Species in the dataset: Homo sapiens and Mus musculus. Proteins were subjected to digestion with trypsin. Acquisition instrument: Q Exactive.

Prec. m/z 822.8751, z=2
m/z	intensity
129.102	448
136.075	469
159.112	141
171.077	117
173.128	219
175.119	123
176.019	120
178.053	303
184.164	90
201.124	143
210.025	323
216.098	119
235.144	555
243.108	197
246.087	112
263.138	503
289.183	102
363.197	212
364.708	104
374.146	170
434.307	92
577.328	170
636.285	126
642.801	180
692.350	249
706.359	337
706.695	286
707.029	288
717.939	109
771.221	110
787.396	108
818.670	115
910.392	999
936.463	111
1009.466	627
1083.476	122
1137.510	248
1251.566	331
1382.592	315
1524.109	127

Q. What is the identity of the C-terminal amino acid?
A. Arginine [R].

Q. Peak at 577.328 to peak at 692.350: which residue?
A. Difference 115.022, in line with aspartate (D) (residue mass 115.027).

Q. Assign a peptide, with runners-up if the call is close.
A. VYMNQVCDDTITSR
Est. probability: 99%
Next best: none

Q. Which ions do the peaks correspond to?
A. 175.119 y1+ | 363.197 y3+ | 577.328 y5+ | 692.350 y6+ | 910.392 y8+ | 1009.466 y9+ | 1137.510 y10+ | 1251.566 y11+ | 1382.592 y12+ | 263.138 b2+ | 636.285 b5+ | 235.144 a2+ | 243.108 internal-NQ | 246.087 internal-MN | 374.146 internal-MNQ | 136.075 imm. Y

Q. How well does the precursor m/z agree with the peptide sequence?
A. Calculation gives m/z 822.8714, hence an error of +4.4 ppm.